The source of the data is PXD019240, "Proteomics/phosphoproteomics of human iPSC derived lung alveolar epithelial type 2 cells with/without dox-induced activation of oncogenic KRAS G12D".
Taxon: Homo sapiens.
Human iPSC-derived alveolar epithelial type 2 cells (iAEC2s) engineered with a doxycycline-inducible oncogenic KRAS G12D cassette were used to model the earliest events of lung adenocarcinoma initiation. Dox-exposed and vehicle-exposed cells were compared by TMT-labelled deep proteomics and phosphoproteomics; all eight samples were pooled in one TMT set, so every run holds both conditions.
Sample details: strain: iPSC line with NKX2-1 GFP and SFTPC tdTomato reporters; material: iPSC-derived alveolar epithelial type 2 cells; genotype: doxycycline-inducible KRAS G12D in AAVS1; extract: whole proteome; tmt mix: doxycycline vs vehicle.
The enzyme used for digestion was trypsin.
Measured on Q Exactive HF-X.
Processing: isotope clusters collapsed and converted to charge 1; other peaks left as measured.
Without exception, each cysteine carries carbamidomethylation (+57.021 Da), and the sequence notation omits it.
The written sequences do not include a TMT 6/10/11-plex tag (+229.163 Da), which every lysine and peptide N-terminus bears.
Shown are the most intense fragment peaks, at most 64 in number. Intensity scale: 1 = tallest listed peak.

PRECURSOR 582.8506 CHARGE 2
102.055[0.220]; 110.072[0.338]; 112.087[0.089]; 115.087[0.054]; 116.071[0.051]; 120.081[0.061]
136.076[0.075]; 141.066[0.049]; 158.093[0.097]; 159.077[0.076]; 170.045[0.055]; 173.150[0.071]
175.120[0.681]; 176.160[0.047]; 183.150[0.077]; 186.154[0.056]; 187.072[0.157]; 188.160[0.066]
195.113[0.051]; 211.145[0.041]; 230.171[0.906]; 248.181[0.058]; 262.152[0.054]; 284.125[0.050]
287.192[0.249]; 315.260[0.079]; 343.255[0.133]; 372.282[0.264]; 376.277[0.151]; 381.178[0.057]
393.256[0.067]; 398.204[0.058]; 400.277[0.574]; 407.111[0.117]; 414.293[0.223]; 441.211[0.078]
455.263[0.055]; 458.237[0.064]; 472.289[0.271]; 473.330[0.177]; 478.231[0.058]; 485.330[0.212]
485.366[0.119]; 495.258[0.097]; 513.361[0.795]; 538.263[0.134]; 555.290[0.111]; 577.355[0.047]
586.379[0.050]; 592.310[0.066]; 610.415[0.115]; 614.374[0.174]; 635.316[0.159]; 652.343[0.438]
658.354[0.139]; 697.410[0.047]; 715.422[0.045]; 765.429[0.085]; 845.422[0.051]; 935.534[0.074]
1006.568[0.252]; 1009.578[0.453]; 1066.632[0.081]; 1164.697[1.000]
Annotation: y1 at 175.120; y4 at 458.237; y5 at 555.290; y6 at 652.343; y7 at 765.429; b1 at 287.192; b2 at 400.277; b3 at 513.361; b4 at 610.415; y1-NH3 at 158.093; y4-NH3 at 441.211; y5-NH3 at 538.263; y6-NH3 at 635.316; a2 at 372.282; a3 at 485.366; parent at 1164.697; internal PGE at 284.125; internal PPGE at 381.178; internal PPPGE at 478.231; Imm-E at 102.055; Imm-R-NH3 at 112.087; cleaved tag at 230.171
Top candidate: GLLPPPGER, 99%
PTMs: only the fixed ones; Elemental formula: C50[13C]4H90N13[15N]O14; Calculated monoisotopic mass: 1163.6865 Da; Precursor mass error: +0.1 ppm; Matched intensity: 58%; Cleavages seen: 6 of 8; From protein: Tetratricopeptide repeat protein 9A (TTC9, Q92623); Protein positions: 89-97; Protein's organism: Homo sapiens; Residues the ladder does not order: P6-E8